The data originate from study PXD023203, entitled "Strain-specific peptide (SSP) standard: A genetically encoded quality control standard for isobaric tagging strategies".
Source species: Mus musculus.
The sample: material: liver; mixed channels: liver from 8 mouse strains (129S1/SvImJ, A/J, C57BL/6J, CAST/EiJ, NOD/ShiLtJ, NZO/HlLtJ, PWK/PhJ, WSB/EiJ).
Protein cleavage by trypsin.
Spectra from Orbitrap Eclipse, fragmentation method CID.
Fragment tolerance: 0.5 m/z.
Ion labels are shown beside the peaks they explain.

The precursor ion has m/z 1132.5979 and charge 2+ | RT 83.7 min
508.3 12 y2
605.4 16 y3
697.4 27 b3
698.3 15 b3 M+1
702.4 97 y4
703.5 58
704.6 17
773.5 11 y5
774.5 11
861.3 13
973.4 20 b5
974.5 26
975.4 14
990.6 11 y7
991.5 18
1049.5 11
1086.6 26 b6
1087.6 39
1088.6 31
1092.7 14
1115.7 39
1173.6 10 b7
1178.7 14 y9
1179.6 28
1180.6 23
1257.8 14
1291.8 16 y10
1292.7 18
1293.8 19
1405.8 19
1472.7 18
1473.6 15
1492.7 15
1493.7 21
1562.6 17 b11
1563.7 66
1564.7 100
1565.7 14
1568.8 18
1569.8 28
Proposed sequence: (tmtpro)-NYDYILSTGC(cam)APPGK(tmtpro)
Est. probability: 99%
Close rivals: none close
Modified residues: a TMTpro tag on the N-terminus, carbamidomethylation on C10 and a TMTpro tag on K15; Mass error: +0.4 ppm; Protein: Glycine N-methyltransferase (Gnmt, Q9QXF8); Residues: 177-191; Organism: Mus musculus; Precursor neutral mass: 2263.181 Da